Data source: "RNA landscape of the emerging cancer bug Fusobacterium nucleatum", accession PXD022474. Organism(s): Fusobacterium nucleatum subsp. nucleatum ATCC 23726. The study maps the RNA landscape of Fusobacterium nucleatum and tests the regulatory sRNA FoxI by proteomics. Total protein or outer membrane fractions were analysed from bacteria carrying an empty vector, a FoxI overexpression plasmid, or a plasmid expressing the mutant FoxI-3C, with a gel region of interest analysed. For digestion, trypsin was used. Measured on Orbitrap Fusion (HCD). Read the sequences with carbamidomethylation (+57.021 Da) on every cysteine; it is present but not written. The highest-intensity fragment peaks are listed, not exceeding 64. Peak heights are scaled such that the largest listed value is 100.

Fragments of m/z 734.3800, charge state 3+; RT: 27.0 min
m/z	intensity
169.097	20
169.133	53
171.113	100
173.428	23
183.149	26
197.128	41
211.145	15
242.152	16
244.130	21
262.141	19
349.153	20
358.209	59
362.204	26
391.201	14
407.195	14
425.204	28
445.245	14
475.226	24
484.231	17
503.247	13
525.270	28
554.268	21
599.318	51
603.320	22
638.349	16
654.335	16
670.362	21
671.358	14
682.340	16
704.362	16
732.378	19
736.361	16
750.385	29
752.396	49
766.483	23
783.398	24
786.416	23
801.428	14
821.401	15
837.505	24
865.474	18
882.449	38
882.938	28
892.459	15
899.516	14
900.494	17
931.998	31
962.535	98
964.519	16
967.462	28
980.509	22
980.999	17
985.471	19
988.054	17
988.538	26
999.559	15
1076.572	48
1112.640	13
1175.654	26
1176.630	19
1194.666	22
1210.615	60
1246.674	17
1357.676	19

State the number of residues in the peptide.
A total of 19 residues.

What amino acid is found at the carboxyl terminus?
Lysine (K).

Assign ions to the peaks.
262.141  y2
425.204  y3
682.340  y6
783.398  y7
985.471  y8
1210.615  y10
1357.676  y11
882.449  y14(2+)
980.509  y16(2+)
171.113  b2
242.152  b3
244.130  y2-H2O
407.195  y3-H2O
967.462  y8-H2O
484.231  y8-H2O(2+)
391.201  internal-DKF
554.268  internal-YDKF
603.320  internal-PVYDK
750.385  internal-PVYDKF

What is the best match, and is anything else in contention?
AVAPVYDKFPKW[+15.9949]TSGIYDK
Conf.: strong

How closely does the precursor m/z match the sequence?
The m/z should be 734.3808 in theory, so the error is -1.0 ppm.